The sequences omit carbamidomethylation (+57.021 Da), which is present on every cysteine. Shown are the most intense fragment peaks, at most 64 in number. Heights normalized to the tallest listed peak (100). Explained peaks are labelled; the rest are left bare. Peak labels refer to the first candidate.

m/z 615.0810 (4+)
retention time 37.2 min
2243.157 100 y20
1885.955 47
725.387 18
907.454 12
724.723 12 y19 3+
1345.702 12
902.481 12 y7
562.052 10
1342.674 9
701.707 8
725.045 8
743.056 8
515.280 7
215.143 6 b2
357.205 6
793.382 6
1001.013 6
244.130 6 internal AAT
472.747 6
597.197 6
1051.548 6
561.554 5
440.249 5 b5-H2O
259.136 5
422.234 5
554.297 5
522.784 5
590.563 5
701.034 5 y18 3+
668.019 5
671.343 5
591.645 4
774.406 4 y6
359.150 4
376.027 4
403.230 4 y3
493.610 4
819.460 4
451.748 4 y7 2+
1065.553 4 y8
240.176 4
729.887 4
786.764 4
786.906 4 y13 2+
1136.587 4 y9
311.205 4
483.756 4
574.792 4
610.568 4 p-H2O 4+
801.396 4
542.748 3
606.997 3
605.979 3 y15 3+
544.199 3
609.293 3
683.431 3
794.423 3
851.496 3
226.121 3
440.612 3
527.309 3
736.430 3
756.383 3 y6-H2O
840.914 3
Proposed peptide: TLAATIADKDLAHAYKEELLDR - high
PTMs: none
Elemental formula: C108H177N29O36
Monoisotopic mass: 2456.2911 Da
Explained intensity: 38%
From protein: DNA primase (dnaG, A0A0H3CCD7)
Residues: 400-421
Protein's organism: Caulobacter vibrioides
Order not shown by the fragments: T1-L2, T5-A7, D8-K9, D10-H13, E17-L19, L20-R22

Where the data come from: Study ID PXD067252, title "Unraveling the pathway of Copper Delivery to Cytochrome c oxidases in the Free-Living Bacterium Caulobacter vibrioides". The sample under study is from Caulobacter vibrioides NA1000. Sample details: strain: NA1000; material: whole cells. Peptides were generated by digestion with trypsin. Instrument for these spectra: timsTOF Pro.